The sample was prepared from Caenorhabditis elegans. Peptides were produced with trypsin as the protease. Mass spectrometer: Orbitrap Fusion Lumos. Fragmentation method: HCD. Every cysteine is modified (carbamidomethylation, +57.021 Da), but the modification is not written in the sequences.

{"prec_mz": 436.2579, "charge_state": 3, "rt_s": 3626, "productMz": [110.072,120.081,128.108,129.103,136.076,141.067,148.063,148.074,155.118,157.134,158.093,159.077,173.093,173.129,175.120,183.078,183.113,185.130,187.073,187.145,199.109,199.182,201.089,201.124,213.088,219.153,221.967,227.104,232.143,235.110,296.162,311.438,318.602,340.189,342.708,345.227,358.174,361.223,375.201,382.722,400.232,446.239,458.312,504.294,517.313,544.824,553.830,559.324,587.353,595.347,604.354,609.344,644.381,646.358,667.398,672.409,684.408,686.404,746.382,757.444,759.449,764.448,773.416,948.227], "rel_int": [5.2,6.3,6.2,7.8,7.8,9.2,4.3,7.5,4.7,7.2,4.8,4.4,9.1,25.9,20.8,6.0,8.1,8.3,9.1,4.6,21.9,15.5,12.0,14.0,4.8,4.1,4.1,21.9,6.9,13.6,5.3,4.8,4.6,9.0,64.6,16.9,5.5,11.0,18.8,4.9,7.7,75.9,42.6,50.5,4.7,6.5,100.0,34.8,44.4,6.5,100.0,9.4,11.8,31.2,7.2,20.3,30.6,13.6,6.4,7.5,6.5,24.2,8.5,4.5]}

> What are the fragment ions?
175.120,y(1)
400.232,y(4)
667.398,y(7)
764.448,y(8)
382.722,y(8)++
504.294,y(10)++
553.830,y(11)++
604.354,y(12)++
201.124,b(2)
158.093,y(1)-NH3
544.824,y(11)-H2O++
595.347,y(12)-H2O++
183.113,b(2)-H2O
173.129,a(2)

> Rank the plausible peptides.
VTVSRPLGPAGPR
P(correct): 99%
Likely interfering peptide: EALLAAER/2 at m/z 436.75, with b(2) 201.089, y(3) 375.201, y(4) 446.239, y(5) 559.324, y(6) 672.409